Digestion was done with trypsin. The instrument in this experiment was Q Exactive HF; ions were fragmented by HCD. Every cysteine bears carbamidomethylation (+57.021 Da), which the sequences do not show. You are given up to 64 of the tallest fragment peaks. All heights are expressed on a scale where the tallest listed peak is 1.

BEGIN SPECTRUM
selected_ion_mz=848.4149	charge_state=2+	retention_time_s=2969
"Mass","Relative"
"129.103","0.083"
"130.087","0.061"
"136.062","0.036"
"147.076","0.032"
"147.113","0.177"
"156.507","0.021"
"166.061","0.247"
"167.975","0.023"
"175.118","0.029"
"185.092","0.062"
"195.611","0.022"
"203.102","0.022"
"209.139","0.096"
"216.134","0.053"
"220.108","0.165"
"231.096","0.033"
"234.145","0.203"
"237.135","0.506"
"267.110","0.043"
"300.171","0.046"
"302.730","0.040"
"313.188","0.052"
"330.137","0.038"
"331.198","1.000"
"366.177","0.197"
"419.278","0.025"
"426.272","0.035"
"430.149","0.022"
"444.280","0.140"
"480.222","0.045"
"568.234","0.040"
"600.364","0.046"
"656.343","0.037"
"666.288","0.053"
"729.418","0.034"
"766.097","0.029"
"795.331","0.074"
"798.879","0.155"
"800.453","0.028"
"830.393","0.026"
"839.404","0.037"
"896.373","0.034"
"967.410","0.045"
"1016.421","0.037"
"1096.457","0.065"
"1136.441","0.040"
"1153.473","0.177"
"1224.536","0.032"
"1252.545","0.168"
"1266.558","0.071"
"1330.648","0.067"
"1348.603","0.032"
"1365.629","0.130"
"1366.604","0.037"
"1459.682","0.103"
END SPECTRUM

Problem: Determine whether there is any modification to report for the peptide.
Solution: No reportable modification.

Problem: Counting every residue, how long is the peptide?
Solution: Peptide length = 16 residues.

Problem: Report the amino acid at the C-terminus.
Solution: It is lysine (K).

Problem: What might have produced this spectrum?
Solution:
  VHENGEETAEGVIPSK, probability 99%

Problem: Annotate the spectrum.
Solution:
  331.198 y3
  237.135 b2
  234.145 y2
  366.177 b3
  1153.473 b11
  147.113 y1
  1252.545 b12
  798.879 y15^2
  444.280 y4
  1365.629 b13
  1459.682 y14
  209.139 a2
  129.103 y1-H2O
  795.331 b7
  1330.648 y13
  1096.457 b10
  185.092 PS internal
  130.087 y1-NH3
  216.134 y2-H2O
  666.288 b6
  313.188 y3-H2O
  600.364 y6
  480.222 b4
  967.410 b9
  267.110 HE internal
  568.234 b11-H2O^2
  1136.441 b11-NH3
  839.404 precursor-H2O^2
  426.272 y4-H2O
  729.418 y7
  896.373 b8
  231.096 ET internal
  1348.603 b13-NH3
  800.453 y8
  203.102 ET-CO internal